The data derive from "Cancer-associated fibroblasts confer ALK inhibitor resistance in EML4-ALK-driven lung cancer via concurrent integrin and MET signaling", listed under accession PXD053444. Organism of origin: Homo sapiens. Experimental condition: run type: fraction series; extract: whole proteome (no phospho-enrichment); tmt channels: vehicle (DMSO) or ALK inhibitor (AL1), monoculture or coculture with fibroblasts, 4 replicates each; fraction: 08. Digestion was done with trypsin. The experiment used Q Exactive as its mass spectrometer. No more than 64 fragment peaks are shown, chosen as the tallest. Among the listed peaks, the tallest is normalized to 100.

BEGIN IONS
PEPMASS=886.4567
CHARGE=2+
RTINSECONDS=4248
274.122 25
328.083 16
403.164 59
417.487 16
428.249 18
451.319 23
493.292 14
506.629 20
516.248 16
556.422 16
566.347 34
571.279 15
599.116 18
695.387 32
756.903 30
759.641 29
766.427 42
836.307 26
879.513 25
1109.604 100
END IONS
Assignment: C(+57.02)LELFTELAEDK(+304.21)
Confidence: confident, 99%
Precursor mass error: -2.6 ppm | Backbone bonds with an ion: 9 of 11 | Observed mass: 1770.899 Da | Residues the ladder does not order: C1-L2, T6-E7
Peak annotations: y7 at 1109.604; b3 at 403.164; y4 at 766.427; y2 at 566.347; y3 at 695.387; b2 at 274.122; y5 at 879.513; y1 at 451.319; b4 at 516.248